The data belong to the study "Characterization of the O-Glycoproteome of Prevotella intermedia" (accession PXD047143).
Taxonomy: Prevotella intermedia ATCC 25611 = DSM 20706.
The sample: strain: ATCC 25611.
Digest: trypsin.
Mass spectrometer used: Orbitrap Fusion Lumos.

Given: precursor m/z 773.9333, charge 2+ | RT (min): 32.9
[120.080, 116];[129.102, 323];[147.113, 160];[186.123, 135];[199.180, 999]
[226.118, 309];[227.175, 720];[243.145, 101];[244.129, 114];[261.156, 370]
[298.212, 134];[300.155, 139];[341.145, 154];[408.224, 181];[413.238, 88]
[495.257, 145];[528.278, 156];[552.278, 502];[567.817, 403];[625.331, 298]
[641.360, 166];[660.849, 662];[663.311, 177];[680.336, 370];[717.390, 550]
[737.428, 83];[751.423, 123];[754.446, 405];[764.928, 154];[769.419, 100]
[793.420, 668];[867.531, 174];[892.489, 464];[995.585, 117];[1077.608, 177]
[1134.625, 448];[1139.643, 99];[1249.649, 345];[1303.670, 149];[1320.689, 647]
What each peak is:
imm F	120.080
y1-H2O	129.102
y1	147.113
a2	199.180
b2	227.175
y2-H2O	243.145
y2-NH3	244.129
y2	261.156
b3	298.212
internal LAD	300.155
y3	408.224
b4	413.238
y4	495.257
y5	552.278
y10++	567.817
y11++	625.331
y12++	660.849
y6-NH3	663.311
y6	680.336
y13++	717.390
b7	754.446
precursor-H2O++	764.928
y7	793.420
b8	867.531
y8	892.489
b9	995.585
y9	1077.608
y10	1134.625
b11	1139.643
y11	1249.649
y12-NH3	1303.670
y12	1320.689
Plausible peptides:
  ILADGK[Carbamidomethyl]VLQGSFNK (confidence 0.90)
Modifications: carbamidomethylation on K6
Molecular formula: C69H115N19O21
Error: +0.4 ppm
Bond coverage: 13 of 13
Residues whose order the peaks leave open: none